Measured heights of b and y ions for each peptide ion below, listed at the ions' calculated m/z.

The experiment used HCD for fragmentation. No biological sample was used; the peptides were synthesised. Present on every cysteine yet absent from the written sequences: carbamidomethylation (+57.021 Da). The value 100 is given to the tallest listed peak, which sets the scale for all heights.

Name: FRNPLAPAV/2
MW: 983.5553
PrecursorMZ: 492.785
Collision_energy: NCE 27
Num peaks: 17
118.086 5 y(1)+
189.123 3 y(2)+
258.140 1 b(4)++
286.176 59 y(3)+
304.177 1 b(2)+
314.682 1 b(5)++
350.200 4 b(6)++
357.213 7 y(4)+
398.727 12 b(7)++
418.220 2 b(3)+
434.245 3 b(8)++
515.273 1 b(4)+
567.350 1 y(6)+
628.357 15 b(5)+
699.394 100 b(6)+
796.446 1 b(7)+
867.484 13 b(8)+

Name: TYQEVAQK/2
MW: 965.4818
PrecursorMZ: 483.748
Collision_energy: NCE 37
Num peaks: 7
147.113 100 y(1)+
265.118 37 b(2)+
275.171 54 y(2)+
346.208 81 y(3)+
445.277 64 y(4)+
574.320 37 y(5)+
702.378 43 y(6)+

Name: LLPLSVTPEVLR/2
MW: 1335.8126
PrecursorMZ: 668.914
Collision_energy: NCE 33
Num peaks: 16
175.119 11 y(1)+
227.175 16 b(2)+
288.203 2 y(2)+
324.228 8 b(3)+
387.271 5 y(3)+
437.312 2 b(4)+
507.303 1 y(9)++
524.344 2 b(5)+
555.830 67 y(10)++
612.372 4 y(11)++
613.367 47 y(5)+
714.414 82 y(6)+
813.483 39 y(7)+
900.515 100 y(8)+
1013.599 20 y(9)+
1110.652 46 y(10)+

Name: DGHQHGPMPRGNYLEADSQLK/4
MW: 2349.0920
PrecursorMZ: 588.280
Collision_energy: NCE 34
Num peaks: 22
147.113 44 y(1)+
260.197 22 y(2)+
288.120 9 b(5)++
310.115 18 b(3)+
316.630 17 b(6)++
365.157 8 b(7)++
438.173 20 b(4)+
475.287 40 y(4)+
483.214 15 b(13)+++
563.923 12 b(15)+++
575.232 11 b(5)+
590.314 27 y(5)+
632.254 16 b(6)+
638.316 15 y(17)+++
642.786 77 b(12)++
661.352 75 y(6)+
724.318 100 b(13)++
745.884 25 y(13)++
780.860 28 b(14)++
790.394 75 y(7)+
859.930 15 y(15)++
903.478 11 y(8)+

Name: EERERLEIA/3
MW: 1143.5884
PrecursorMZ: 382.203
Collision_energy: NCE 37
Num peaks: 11
203.139 2 y(2)+
259.092 2 b(2)+
350.672 96 b(5)++
407.214 38 b(6)++
415.194 5 b(3)+
471.736 100 b(7)++
528.278 6 b(8)++
544.236 7 b(4)+
700.337 2 b(5)+
813.421 2 b(6)+
942.464 1 b(7)+

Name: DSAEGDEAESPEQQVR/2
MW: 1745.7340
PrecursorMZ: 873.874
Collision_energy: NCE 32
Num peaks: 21
175.119 19 y(1)+
203.066 8 b(2)+
274.103 12 b(3)+
274.187 10 y(2)+
402.246 13 y(3)+
403.146 10 b(4)+
460.167 6 b(5)+
530.305 17 y(4)+
575.194 4 b(6)+
659.347 5 y(5)+
704.237 6 b(7)+
756.400 91 y(6)+
775.274 6 b(8)+
843.432 100 y(7)+
904.317 4 b(9)+
972.474 54 y(8)+
1043.512 54 y(9)+
1172.554 25 y(10)+
1287.581 12 y(11)+
1344.603 49 y(12)+
1473.645 6 y(13)+